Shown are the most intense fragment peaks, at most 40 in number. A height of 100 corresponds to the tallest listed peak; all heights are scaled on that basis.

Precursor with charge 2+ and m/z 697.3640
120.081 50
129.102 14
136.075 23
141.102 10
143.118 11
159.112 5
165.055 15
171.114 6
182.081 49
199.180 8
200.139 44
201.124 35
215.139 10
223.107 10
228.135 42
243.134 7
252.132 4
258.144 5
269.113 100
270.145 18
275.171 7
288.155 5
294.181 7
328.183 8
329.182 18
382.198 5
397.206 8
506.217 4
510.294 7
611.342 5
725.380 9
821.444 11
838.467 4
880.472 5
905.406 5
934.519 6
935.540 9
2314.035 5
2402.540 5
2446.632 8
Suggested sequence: NITPADIISSISY
Conf.: 99%
Other contenders: none in contention
Modifications: none; Calculated mass: 1392.7137 Da; Precursor error: -0.2 ppm; Backbone bonds with an ion: 7 of 12; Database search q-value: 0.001; Measured neutral mass: 1392.713 Da; Residues whose order the peaks leave open: N1-I2, P4-I7
Fragment annotation: 136.075 -> imm. Y; 182.081 -> y1; 200.139 -> a2; 201.124 -> int(IS); 215.139 -> int(IT); 228.135 -> b2; 252.132 -> int(TPA-H2O); 269.113 -> y2; 270.145 -> int(TPA); 288.155 -> int(ISS); 329.182 -> b3; 382.198 -> y3; 397.206 -> int(PADI); 510.294 -> int(PADII); 725.380 -> b7; 821.444 -> b8-NH3; 838.467 -> b8

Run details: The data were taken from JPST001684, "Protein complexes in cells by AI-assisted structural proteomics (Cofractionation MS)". The origin of the sample is Bacillus subtilis subsp. subtilis str. 168. Recorded for this sample: strain: 168. Protease used: trypsin. For these measurements the instrument was Q Exactive.